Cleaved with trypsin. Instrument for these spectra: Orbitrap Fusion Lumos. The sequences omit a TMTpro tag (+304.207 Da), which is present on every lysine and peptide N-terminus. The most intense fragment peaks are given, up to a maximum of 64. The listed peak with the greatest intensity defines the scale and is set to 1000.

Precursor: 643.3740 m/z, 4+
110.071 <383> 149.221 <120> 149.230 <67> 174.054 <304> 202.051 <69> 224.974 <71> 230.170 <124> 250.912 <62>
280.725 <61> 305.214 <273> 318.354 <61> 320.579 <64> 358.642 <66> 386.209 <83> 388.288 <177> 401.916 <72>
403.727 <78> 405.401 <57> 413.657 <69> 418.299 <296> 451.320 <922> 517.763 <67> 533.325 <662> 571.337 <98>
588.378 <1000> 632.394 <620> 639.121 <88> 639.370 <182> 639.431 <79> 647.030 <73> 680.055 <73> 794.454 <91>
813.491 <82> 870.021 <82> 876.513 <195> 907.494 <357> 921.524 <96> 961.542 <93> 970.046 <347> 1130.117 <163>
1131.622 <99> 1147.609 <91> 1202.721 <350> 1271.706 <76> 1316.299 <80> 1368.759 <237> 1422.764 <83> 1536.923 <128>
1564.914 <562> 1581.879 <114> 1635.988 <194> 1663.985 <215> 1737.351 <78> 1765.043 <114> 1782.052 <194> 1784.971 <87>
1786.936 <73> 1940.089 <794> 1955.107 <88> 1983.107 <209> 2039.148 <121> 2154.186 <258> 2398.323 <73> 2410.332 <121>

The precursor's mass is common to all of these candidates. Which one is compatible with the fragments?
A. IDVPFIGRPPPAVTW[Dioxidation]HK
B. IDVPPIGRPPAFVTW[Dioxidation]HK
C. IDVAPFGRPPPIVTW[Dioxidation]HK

The answer is A. How many b and y ions does each candidate match? 20 for A, 15 for B and 14 for C.

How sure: highly likely
Peak identities: 110.071 (imm(H)), 305.214 (intact tag), 403.727 (y3++), 418.299 (b1+), 451.320 (y1+), 533.325 (b2+), 571.337 (internal PFIGR), 588.378 (y2+), 632.394 (b3+), 639.121 (precursor-NH3++++), 639.370 (precursor-NH3++++ M+1), 647.030 (y14+++), 680.055 (y15+++), 876.513 (b5+), 907.494 (y4+), 921.524 (y13++), 961.542 (y14-NH3++), 970.046 (y14++), 1202.721 (b8+), 1271.706 (y8+), 1368.759 (y9+), 1536.923 (a12+), 1564.914 (b12+), 1581.879 (y11+), 1635.988 (a13+), 1663.985 (b13+), 1765.043 (b14+), 1955.107 (a15+), 1983.107 (b15+)